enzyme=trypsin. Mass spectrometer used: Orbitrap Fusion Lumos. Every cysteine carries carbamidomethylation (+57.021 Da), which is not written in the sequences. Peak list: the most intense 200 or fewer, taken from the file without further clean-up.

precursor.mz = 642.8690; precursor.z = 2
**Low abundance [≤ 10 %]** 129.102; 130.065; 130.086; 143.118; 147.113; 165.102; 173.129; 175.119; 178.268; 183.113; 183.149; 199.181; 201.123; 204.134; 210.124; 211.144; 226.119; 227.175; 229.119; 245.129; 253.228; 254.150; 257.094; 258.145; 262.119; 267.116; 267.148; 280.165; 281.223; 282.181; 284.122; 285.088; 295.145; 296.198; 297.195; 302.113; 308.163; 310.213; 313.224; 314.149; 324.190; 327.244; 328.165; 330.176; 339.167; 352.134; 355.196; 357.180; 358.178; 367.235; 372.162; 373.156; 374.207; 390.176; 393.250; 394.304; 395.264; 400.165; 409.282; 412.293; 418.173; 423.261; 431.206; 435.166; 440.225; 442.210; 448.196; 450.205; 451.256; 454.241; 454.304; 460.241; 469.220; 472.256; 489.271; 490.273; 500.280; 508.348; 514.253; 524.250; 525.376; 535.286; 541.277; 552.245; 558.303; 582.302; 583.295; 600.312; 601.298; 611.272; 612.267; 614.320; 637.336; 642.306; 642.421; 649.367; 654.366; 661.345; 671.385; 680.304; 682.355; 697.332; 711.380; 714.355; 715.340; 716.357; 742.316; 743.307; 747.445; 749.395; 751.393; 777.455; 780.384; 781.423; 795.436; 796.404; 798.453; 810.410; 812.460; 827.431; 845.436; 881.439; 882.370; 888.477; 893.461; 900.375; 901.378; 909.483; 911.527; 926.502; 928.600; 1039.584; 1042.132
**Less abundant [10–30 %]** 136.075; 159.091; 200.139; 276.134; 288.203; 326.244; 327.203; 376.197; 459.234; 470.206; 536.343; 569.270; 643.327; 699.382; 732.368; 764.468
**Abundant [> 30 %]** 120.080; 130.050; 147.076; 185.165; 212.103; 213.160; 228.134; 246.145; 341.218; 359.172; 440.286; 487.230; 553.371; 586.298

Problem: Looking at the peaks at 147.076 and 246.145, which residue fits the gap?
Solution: For a gap of 99.069, the match is valine (V), with residue mass 99.068.

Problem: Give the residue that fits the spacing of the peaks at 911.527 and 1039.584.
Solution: A residue mass of 128.059, that of glutamine (Q), matches the observed gap of 128.057.

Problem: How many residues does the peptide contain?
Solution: The peptide is 11 residues long.

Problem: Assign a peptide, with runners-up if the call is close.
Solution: LVINLPNFQVQ (0.99)

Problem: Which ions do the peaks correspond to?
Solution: 120.080 [imm F]; 130.050 [y1-NH3]; 147.076 [y1]; 185.165 [a2]; 213.160 [b2]; 228.134 [y2-H2O]; 229.119 [y2-NH3]; 246.145 [y2]; 326.244 [b3]; 327.203 [internal-VIN]; 327.244 [b3 M+1]; 341.218 [internal-INL]; 357.180 [y3-NH3]; 359.172 [internal-PNF]; 374.207 [y3]; 390.176 [internal-NFQ]; 412.293 [a4]; 423.261 [b4-NH3]; 440.286 [b4]; 472.256 [internal-LPNF]; 487.230 [internal-PNFQ]; 525.376 [a5]; 536.343 [b5-NH3]; 553.371 [b5]; 586.298 [internal-PNFQV]; 715.340 [y6-NH3]; 732.368 [y6]; 747.445 [b7-NH3]; 764.468 [b7]; 911.527 [b8]; 1039.584 [b9]

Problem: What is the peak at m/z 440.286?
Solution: The identity of the m/z 440.286 peak is b4: the first 4 residues (LVIN), charge 1+.

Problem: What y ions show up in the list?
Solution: y1, y2, y3 and y6.

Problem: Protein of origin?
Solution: Proteasome subunit beta (g.15602, A0A1B6GID8, Cuerna arida), residues 174 to 184 (other genes whose proteins hold it: 2).

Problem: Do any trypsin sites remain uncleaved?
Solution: None were missed.